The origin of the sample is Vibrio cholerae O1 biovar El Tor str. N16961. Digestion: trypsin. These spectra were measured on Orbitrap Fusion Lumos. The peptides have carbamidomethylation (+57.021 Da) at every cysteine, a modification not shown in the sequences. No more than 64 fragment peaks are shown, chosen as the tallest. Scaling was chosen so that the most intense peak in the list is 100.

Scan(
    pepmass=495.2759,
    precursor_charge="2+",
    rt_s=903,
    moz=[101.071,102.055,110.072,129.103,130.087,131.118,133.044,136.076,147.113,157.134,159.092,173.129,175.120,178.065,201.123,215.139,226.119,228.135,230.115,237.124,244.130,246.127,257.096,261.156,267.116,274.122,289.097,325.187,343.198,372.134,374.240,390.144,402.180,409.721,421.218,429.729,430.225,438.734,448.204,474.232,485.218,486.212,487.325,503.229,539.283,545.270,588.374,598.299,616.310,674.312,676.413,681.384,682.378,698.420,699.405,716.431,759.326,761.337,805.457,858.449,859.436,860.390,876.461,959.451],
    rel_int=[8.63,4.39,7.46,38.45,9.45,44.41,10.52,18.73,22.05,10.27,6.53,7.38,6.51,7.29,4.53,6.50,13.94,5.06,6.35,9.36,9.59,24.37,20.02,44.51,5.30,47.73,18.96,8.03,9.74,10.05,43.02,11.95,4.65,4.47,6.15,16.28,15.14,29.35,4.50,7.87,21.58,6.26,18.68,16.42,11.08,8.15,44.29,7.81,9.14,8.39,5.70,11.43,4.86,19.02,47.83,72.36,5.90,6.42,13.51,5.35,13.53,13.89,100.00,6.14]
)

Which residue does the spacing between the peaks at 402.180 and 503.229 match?
The step is 101.049; threonine (T) has residue mass 101.048 and matches it.

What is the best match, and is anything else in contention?
ICQTILNK, 0.99

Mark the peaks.
  147.113 y1
  261.156 y2
  374.240 y3
  487.325 y4
  588.374 y5
  716.431 y6
  876.461 y7
  438.734 y7^2
  274.122 b2
  402.180 b3
  503.229 b4
  616.310 b5
  129.103 y1-H2O
  130.087 y1-NH3
  244.130 y2-NH3
  698.420 y6-H2O
  699.405 y6-NH3
  858.449 y7-H2O
  859.436 y7-NH3
  429.729 y7-H2O^2
  430.225 y7-NH3^2
  485.218 b4-H2O
  598.299 b5-H2O
  246.127 a2
  215.139 internal TI
  228.135 internal LN
  230.115 internal QT
  289.097 internal CQ
  325.187 internal QTI-H2O
  343.198 internal QTI
  372.134 internal CQT-H2O
  390.144 internal CQT
  101.071 immonium Q
  133.044 immonium C(cam)

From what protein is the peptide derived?
GGDEF family protein (VC_A0080, Q9KN85), residues 272 to 279.